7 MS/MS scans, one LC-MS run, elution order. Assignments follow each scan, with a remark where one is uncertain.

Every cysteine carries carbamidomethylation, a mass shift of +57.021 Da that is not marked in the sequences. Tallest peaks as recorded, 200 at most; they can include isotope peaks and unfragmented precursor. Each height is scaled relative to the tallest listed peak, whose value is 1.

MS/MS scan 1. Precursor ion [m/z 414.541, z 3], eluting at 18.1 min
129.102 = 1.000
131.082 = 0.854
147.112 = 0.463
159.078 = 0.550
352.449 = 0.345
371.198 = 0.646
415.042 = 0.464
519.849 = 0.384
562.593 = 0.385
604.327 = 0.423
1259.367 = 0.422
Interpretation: GTQDVHETNLK - 85%
PTMs: none | Cleavages seen: 4 of 10
Annotated peaks:
129.102  y1-H2O
131.082  a2
147.112  y1
159.078  b2
371.198  y6²⁺
604.327  y5

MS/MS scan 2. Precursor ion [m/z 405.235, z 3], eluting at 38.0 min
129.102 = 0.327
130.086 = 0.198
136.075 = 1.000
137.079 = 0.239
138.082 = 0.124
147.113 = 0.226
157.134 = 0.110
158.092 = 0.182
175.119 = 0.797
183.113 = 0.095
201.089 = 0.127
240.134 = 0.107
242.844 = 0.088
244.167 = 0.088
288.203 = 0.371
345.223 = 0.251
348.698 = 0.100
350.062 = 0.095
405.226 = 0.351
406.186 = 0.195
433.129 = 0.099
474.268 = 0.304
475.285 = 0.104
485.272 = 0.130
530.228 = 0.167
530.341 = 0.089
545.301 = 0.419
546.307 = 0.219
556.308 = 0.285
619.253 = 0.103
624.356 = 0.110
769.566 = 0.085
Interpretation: KTSPAALAEVAR - 99%
PTMs: none | Cleavages seen: 6 of 11
Annotated peaks:
158.092  y1-NH3
175.119  y1
240.134  int(PAA)
345.223  y3
474.268  y4
485.272  b5
545.301  y5
546.307  y5+i
556.308  b6

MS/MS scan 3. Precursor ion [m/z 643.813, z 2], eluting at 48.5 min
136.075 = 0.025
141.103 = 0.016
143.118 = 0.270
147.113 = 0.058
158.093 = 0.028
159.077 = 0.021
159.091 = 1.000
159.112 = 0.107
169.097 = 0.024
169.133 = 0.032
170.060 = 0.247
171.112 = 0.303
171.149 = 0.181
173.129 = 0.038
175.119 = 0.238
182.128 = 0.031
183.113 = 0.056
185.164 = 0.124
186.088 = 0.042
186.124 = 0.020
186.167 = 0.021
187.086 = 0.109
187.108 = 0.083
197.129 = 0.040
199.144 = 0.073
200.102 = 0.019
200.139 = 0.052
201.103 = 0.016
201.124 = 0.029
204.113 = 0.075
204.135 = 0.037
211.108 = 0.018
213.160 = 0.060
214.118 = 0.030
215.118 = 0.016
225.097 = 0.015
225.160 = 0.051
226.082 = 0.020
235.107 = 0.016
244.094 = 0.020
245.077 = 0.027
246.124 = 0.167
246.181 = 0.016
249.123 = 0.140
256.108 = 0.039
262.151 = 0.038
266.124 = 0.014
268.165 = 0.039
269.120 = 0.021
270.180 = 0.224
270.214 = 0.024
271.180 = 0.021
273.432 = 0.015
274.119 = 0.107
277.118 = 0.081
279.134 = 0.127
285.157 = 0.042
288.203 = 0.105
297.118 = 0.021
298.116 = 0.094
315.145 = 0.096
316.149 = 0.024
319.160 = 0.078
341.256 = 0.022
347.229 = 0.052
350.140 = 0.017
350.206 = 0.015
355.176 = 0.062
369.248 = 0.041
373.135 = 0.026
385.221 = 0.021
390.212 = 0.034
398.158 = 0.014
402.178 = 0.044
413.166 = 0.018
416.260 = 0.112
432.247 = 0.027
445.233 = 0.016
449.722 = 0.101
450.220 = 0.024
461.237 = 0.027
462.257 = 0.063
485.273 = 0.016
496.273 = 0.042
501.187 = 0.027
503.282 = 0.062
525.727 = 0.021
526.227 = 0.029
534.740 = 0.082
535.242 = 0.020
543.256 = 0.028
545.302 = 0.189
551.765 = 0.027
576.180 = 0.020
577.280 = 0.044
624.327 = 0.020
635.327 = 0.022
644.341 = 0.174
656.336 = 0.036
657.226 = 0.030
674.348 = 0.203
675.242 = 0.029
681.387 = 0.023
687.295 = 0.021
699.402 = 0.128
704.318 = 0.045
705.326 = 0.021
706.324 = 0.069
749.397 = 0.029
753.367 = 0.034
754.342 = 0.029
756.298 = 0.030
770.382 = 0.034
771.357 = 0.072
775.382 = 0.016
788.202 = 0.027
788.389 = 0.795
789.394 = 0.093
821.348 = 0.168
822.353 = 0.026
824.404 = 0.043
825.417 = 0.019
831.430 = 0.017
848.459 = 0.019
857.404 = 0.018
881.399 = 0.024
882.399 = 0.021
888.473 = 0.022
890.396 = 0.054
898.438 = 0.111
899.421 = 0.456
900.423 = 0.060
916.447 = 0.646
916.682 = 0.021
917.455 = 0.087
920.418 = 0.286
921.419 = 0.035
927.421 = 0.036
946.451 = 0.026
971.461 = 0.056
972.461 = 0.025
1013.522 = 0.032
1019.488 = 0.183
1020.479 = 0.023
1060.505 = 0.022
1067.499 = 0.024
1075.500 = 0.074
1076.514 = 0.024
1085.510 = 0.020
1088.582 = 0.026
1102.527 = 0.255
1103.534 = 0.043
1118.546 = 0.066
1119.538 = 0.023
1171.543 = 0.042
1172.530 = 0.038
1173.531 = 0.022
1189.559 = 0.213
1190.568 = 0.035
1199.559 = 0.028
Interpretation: no confident match

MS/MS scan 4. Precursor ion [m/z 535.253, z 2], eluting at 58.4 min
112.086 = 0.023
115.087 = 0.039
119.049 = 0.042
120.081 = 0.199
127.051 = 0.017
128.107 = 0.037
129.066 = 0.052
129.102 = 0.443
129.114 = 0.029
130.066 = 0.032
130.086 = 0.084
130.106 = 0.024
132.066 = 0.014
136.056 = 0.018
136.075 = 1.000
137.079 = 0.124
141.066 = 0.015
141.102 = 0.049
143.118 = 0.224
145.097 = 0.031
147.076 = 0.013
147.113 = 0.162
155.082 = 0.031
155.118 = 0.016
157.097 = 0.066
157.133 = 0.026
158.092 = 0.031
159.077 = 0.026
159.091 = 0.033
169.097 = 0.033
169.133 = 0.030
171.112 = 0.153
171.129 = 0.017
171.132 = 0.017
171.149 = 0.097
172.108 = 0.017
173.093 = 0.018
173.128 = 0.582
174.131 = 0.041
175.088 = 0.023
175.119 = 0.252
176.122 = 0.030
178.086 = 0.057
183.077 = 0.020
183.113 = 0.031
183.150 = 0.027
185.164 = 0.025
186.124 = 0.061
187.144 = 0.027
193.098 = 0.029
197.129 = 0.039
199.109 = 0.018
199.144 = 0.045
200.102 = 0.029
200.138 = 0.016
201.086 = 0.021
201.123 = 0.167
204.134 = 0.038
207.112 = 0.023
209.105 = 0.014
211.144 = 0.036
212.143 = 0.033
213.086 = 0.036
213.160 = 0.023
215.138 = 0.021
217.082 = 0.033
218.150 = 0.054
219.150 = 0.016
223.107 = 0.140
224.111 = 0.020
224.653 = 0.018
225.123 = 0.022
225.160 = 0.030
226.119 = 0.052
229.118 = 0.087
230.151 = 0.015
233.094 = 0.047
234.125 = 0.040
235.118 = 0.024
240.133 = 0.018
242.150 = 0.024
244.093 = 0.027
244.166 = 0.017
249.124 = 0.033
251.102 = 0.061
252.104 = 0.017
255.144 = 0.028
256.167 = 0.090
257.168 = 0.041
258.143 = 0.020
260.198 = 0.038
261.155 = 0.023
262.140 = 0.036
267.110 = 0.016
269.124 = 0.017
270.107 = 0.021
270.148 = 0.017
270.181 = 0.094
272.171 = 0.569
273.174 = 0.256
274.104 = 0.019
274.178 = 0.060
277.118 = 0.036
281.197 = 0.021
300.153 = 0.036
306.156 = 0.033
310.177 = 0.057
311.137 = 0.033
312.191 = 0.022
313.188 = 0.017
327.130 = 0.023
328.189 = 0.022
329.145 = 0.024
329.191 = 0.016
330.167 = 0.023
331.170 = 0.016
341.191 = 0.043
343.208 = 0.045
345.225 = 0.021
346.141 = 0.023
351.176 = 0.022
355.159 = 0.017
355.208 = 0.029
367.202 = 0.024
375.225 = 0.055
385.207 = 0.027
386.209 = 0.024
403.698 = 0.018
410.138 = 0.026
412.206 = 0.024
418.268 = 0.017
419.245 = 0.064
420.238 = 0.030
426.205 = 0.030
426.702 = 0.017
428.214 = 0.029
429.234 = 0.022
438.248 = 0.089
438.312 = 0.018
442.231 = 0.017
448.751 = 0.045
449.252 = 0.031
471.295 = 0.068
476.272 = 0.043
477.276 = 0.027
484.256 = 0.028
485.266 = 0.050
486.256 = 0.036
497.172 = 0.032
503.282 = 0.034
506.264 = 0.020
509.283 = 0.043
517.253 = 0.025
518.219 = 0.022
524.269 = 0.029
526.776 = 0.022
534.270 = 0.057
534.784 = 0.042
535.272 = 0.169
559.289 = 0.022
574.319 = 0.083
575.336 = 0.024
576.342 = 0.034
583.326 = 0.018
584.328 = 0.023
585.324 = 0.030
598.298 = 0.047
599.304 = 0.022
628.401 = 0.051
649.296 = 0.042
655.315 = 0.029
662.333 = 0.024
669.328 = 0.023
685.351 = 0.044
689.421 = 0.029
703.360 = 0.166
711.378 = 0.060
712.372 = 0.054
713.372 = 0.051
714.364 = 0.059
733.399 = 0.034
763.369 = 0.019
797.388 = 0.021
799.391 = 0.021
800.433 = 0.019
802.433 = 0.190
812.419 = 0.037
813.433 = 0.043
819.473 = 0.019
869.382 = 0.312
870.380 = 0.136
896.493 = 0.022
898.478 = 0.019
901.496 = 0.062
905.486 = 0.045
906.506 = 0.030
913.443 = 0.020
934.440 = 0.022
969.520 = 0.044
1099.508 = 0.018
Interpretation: TVGYDDLMR - 65%
Annotated peaks:
112.086  Imm-R-NH3
129.114  Imm-R
136.075  Imm-Y
137.079  Imm-Y+i
158.092  y1-NH3
173.128  a2
174.131  a2+i
175.119  y1
176.122  y1+i
183.113  b2-H2O
201.123  b2
230.151  a3
240.133  b3-H2O
258.143  b3
306.156  y2
419.245  y3
518.219  b5-H2O
649.296  y5
869.382  y7
870.380  y7+i

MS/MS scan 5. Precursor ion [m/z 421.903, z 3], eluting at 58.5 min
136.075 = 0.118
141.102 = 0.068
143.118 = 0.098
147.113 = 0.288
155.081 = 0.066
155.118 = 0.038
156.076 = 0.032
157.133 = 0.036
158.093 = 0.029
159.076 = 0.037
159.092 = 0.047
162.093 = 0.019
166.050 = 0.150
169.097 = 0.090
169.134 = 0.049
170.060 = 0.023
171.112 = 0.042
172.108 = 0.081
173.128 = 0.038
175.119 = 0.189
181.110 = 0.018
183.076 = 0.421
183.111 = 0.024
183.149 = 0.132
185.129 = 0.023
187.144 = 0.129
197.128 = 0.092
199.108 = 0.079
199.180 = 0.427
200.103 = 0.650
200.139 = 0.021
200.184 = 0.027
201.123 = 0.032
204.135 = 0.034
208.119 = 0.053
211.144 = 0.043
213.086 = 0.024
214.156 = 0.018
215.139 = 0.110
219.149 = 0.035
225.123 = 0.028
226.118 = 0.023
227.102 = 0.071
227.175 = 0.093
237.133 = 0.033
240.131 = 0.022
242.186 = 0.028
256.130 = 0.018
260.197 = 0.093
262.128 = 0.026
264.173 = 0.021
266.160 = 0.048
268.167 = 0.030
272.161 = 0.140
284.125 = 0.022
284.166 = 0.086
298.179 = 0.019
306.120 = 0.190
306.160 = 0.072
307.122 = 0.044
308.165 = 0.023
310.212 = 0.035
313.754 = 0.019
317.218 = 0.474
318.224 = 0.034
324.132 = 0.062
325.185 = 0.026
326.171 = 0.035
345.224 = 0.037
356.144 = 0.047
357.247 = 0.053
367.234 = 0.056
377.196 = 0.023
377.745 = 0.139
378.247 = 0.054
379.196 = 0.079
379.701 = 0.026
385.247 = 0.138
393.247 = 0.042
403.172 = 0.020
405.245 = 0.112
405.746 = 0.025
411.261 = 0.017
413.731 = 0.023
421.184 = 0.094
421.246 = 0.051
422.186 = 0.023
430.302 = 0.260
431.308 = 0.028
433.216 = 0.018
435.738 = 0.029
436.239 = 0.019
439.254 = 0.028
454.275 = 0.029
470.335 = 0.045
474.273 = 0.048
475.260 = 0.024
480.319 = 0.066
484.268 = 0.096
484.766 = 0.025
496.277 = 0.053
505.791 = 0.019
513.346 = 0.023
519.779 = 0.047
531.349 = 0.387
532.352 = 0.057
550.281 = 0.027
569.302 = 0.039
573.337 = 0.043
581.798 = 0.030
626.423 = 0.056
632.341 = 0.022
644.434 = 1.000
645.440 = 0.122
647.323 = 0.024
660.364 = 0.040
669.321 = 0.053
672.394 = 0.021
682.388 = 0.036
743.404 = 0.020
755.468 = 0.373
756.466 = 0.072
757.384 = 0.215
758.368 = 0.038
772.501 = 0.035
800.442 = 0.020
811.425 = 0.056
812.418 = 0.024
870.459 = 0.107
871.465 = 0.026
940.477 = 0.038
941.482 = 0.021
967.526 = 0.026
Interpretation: LLPEEIDAVHK - 90%
PTMs: none | Cleavages seen: 8 of 10
Annotated peaks:
147.113  y1
199.180  a2
200.184  a2+i
227.175  b2
266.160  y2-H2O
284.166  y2
454.275  y4
569.302  y5
682.388  y6
811.425  y7
940.477  y8
941.482  y8+i
Probable co-eluting peptide: AQLTIGLK (2+, m/z 422.27): b2 200.103, y2 260.197, y3 317.218, y4 430.302, y5 531.349, y6 644.434

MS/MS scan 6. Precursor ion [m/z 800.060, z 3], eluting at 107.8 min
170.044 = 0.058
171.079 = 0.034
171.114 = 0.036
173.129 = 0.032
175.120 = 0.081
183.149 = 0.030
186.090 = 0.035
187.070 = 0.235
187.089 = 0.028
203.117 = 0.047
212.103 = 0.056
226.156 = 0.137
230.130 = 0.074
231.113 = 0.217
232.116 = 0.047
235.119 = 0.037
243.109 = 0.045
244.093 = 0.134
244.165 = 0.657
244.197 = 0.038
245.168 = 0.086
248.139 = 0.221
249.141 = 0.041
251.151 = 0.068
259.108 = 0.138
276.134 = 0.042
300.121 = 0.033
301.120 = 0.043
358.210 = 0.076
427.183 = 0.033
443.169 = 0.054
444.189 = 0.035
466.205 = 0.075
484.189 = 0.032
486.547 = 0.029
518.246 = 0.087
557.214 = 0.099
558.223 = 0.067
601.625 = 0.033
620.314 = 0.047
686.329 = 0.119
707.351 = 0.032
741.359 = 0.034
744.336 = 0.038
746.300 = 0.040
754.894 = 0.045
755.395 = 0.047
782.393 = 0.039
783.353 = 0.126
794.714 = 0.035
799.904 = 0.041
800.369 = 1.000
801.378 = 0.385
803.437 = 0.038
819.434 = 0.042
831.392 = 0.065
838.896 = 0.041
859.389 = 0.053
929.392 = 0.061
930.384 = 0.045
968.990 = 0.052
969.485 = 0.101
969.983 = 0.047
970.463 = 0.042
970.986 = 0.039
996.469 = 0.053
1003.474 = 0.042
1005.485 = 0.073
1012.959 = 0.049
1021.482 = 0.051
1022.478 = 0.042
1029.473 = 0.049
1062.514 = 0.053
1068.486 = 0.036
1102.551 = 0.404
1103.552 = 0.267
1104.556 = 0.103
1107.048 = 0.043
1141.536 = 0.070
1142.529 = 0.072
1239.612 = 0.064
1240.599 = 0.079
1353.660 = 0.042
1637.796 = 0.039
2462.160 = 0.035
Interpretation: QFGEGGWQGVLHPSDFGGQGLPK - 90%
PTMs: none | Cleavages seen: 8 of 22
Annotated peaks:
226.156  y2-H2O
243.109  int(GGQ)
244.093  int(GEG)
244.165  y2
245.168  y2+i
248.139  a2
249.141  a2+i
259.108  b2-NH3
276.134  b2
444.189  b4-H2O
620.314  y12²⁺
754.894  y15²⁺
755.395  y15²⁺+i
803.437  y8
929.392  b9-H2O
930.384  b9-NH3
968.990  y19²⁺
969.485  y19²⁺+i
969.983  y19²⁺+2i
1005.485  y10
1012.959  b20-NH3²⁺
1102.551  y11
1103.552  y11+i
1104.556  y11+2i
1141.536  b11-H2O
1142.529  b11-NH3
1239.612  y12

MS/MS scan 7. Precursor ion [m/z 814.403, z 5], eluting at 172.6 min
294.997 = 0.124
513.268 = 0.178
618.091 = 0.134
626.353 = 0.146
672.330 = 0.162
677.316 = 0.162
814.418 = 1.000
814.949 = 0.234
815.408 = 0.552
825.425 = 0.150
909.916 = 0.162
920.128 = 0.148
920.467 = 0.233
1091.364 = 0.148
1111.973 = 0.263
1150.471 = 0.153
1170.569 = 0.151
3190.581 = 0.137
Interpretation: AAVEAALAQLVAGDLLVLQCDEGSTDSTVEQVHQWMGR - 60%
Annotated peaks:
513.268  b6
626.353  b7
677.316  y5
1170.569  y9

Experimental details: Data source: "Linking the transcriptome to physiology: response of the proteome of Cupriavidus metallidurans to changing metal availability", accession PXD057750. The specimen is from Cupriavidus metallidurans CH34. Cupriavidus metallidurans CH34 and its plasmid-free derivative AE104 were challenged with a toxic metal mix or starved of metals with EDTA and compared with untreated controls. Label-free bottom-up proteomics measured the proteome changes after 3 hours (1.5 cell duplications), in soluble and membrane fractions. Protein digestion was performed with trypsin. Acquired on Orbitrap Exploris 480 with HCD.